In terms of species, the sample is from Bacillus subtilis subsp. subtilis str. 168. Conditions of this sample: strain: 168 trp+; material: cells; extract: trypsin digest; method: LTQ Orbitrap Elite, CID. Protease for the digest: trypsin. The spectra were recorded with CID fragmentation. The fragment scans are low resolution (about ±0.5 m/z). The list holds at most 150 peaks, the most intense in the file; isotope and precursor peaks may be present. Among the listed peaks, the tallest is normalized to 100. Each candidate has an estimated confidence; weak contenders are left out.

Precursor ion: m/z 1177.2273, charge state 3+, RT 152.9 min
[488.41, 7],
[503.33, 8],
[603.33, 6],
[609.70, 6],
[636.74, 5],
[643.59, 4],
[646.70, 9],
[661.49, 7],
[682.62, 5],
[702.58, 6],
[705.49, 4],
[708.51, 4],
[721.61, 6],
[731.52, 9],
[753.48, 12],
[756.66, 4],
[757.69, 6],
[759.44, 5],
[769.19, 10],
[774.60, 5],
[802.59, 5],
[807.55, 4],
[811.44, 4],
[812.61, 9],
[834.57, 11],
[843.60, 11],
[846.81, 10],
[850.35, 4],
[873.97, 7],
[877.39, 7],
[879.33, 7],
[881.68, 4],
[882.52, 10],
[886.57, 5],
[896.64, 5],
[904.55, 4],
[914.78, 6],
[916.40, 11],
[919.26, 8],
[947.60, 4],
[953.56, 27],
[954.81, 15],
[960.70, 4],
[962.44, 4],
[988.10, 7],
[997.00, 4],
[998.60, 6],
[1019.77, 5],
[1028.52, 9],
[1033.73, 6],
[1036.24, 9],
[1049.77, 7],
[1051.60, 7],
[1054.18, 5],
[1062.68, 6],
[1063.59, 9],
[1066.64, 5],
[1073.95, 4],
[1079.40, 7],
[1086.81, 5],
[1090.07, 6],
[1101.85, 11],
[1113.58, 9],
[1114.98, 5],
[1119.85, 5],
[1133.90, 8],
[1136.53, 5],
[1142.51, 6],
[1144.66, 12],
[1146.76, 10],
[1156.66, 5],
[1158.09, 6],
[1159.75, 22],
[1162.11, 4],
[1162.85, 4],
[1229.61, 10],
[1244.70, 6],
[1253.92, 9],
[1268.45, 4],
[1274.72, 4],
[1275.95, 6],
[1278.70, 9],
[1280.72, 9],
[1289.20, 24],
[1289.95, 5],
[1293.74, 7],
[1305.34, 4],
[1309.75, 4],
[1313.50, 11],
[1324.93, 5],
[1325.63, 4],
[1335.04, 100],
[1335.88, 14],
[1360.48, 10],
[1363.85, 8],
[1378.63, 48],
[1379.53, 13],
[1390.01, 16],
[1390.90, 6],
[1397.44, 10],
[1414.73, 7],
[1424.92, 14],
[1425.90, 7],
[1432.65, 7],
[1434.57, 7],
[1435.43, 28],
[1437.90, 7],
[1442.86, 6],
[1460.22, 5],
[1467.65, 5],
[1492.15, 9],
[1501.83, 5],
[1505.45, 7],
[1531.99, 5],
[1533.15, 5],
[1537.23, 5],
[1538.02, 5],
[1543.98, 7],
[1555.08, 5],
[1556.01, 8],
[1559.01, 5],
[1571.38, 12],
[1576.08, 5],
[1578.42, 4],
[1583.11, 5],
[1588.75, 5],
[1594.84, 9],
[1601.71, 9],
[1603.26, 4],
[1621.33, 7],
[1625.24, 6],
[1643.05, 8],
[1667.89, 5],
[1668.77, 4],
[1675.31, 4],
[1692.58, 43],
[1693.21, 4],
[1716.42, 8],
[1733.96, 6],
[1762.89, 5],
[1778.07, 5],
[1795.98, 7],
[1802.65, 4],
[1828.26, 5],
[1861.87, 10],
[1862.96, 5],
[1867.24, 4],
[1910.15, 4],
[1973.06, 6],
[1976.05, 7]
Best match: EPC[+57.0215]FQLEAGFIAEQIQLMN[+0.9840]DQIAESYEQVK
Confidence: 55%
Other contenders: EPC[+57.0215]FQLEAGFIAEQIQLMNDQ[+0.9840]IAESYEQVK (20%); EPC[+57.0215]FQLEAGFIAEQ[+0.9840]IQLMNDQIAESYEQVK (5%)
Marked peaks (top candidate): y4 at 503.33; y6 at 753.48; y7 at 882.52; b7 at 904.55; y8 at 953.56; y9 at 1066.64; b20-H2O^2 at 1159.75; b11-H2O at 1274.72; b22^2 at 1289.20; y11 at 1309.75; b12 at 1363.85; y24^2 at 1378.63; y12 at 1424.92; y12 M+1 at 1425.90; b29^2 at 1692.58; b15 at 1733.96; b16 at 1861.87; b16 M+1 at 1862.96; y16 at 1910.15